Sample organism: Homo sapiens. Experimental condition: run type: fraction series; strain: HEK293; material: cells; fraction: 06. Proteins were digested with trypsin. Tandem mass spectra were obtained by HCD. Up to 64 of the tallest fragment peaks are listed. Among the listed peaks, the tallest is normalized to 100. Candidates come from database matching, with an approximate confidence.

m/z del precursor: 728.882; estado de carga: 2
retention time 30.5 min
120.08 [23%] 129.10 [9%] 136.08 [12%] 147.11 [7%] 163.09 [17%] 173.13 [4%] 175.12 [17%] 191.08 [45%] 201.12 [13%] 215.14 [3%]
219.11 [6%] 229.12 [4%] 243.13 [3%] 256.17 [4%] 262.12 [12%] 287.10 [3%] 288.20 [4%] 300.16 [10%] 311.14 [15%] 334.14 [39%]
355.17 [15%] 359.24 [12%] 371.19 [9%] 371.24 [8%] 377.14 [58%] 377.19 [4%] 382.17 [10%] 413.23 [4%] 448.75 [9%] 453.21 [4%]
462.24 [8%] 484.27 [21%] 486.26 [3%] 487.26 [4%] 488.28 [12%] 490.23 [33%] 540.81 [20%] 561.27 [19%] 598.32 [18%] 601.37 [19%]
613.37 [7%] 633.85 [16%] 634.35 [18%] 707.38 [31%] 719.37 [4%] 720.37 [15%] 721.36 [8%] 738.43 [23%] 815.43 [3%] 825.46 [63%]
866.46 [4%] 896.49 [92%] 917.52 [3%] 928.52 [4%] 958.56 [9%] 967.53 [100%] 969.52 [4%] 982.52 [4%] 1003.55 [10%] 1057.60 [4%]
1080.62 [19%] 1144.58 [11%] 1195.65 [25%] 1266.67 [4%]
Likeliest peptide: (+43.01)-FADLAASHLEAIR, probability 99%
Chemical formula: C64H101N19O20 | Matched intensity: 76% | Bond coverage: 12 of 12 | Protein match: Tumor suppressor candidate gene 1 protein (TUSC1, Q2TAM9) | Residues: 62-74 | Order not shown by the fragments: none
Peak labels: [(175.12, "y1"), (288.20, "y2"), (359.24, "y3"), (488.28, "y4"), (601.37, "y5"), (738.43, "y6"), (825.46, "y7"), (413.23, "y7++"), (896.49, "y8"), (448.75, "y8++"), (967.53, "y9"), (484.27, "y9++"), (1080.62, "y10"), (540.81, "y10++"), (1195.65, "y11"), (598.32, "y11++"), (1266.67, "y12"), (633.85, "y12++"), (191.08, "b1"), (262.12, "b2"), (377.14, "b3"), (490.23, "b4"), (561.27, "b5"), (163.09, "a1"), (462.24, "a4"), (720.37, "parent-NH3++"), (201.12, "int DL-CO"), (215.14, "int LE-CO"), (229.12, "int DL"), (243.13, "int LE"), (256.17, "int LAA"), (300.16, "int ADL"), (371.19, "int ADLA"), (120.08, "F immonium"), (634.35, "y12++ isotope")]